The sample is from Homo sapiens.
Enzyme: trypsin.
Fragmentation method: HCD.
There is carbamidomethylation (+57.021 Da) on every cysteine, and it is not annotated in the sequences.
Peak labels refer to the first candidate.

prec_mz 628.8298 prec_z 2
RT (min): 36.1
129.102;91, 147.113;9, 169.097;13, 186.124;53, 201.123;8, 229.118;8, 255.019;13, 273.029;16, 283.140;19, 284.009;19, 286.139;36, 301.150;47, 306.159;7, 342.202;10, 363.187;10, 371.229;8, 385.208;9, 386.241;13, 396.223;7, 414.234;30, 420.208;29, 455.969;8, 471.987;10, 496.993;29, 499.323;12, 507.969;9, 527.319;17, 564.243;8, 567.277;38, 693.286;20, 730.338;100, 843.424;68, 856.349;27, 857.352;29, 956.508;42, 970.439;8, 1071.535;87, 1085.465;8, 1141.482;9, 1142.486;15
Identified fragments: y1-H2O 129.102, y1 147.113, b2-NH3 169.097, b2 186.124, internal DL-CO 201.123, internal DL 229.118, b3-H2O 283.140, b3 301.150, internal DLI 342.202, y3 363.187, a4 386.241, b4-H2O 396.223, b4 414.234, y4 420.208, a5 499.323, b5 527.319, y5 567.277, y6 730.338, y7 843.424, y8 956.508, y9 1071.535
Call: GKDLIYFGSEK
Estimated confidence: 0.99
PTMs: none | Precursor mass error: +0.2 ppm | Explained intensity: 71% | Cleavages seen: 8 of 10 | Protein: F-box/LRR-repeat protein 5 (FBXL5, Q9UKA1) | Species: Homo sapiens | Observed mass: 1255.645 Da | Stretches of unproven order: G1-K2, S9-E10